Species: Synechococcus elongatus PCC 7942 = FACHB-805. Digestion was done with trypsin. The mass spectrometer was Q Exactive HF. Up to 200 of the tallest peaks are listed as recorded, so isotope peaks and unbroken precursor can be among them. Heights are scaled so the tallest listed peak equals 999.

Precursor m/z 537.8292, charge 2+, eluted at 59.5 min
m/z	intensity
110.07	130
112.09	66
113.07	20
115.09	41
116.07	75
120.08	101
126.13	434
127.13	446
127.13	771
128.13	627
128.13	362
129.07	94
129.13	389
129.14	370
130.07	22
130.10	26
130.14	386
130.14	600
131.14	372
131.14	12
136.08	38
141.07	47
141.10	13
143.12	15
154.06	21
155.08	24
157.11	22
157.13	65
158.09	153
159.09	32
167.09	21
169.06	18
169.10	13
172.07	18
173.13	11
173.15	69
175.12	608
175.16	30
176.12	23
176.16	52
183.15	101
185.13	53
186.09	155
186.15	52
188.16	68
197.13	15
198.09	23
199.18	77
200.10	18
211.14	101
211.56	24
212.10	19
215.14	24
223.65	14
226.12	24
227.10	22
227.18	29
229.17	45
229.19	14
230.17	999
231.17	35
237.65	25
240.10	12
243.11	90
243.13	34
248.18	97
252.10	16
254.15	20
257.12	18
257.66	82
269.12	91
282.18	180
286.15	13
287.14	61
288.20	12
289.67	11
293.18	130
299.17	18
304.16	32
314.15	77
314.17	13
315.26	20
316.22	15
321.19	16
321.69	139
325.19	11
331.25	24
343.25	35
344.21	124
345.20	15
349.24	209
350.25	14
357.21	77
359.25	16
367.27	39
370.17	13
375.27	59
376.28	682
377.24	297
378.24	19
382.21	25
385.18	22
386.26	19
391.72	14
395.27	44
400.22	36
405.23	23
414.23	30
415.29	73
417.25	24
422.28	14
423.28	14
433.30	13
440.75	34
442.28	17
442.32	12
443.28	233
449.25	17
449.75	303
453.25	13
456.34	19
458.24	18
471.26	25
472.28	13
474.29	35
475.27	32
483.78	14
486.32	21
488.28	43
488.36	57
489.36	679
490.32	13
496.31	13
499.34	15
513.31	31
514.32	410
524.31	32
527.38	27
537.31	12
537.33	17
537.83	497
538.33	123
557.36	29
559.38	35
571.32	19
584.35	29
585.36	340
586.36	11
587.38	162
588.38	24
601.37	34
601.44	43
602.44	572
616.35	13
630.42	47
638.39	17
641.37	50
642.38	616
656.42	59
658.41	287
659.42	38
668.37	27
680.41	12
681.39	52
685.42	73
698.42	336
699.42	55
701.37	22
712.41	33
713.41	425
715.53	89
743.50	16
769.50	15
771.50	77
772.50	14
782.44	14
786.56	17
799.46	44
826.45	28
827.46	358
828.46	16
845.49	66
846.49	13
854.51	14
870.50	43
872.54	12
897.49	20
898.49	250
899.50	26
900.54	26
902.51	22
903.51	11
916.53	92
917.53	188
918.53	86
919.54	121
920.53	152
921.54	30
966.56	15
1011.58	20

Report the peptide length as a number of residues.
Residues: 7.

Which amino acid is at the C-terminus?
Arginine (R).

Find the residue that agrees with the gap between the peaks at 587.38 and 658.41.
That is a gap of 71.03, so it matches alanine (A) (residue mass 71.04).

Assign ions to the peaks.
immonium R-NH3 at 112.09 | immonium F at 120.08 | reporter ion at 126.13 | reporter ion at 127.13 | reporter ion at 127.13 | reporter ion at 128.13 | reporter ion at 128.13 | reporter ion at 129.13 | reporter ion at 129.14 | reporter ion at 130.14 | reporter ion at 130.14 | reporter ion at 131.14 | reporter ion at 131.14 | y1-H2O at 157.11 | y1-NH3 at 158.09 | y1 at 175.12 | y1 isotope at 176.12 | intact tag at 230.17 | intact tag isotope at 231.17 | PLA internal at 282.18 | y2-H2O at 286.15 | y2-NH3 at 287.14 | y2 at 304.16 | ALE internal at 314.17 | a1 at 349.24 | a1 isotope at 350.25 | b1 at 377.24 | b1 isotope at 378.24 | PLAL internal at 395.27 | y3-NH3 at 400.22 | y3 at 417.25 | y4-NH3 at 471.26 | b2 at 474.29 | y4 at 488.28 | PLALE internal at 524.31 | prec^2+ at 537.83 | prec^2+ isotope at 538.33 | a3 at 559.38 | b3 at 587.38 | b3 isotope at 588.38 | y5 at 601.37 | a4 at 630.42 | b4 at 658.41 | b4 isotope at 659.42 | y6-H2O at 680.41 | y6-NH3 at 681.39 | y6 at 698.42 | y6 isotope at 699.42 | a5 at 743.50 | b5 at 771.50 | b5 isotope at 772.50 | a6 at 872.54 | b6 at 900.54

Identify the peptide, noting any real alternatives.
(+229.16)-FPLALER
Confidence: confident

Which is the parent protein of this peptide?
Acetylornithine aminotransferase (argD, Q31PP6), residues 34 to 40 (other genes whose proteins hold it: 1).

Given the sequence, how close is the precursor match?
Calculated m/z 537.8291 implies an error of +0.2 ppm.

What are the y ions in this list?
y1, y2, y3, y4, y5 and y6.

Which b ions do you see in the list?
b1, b2, b3, b4, b5 and b6.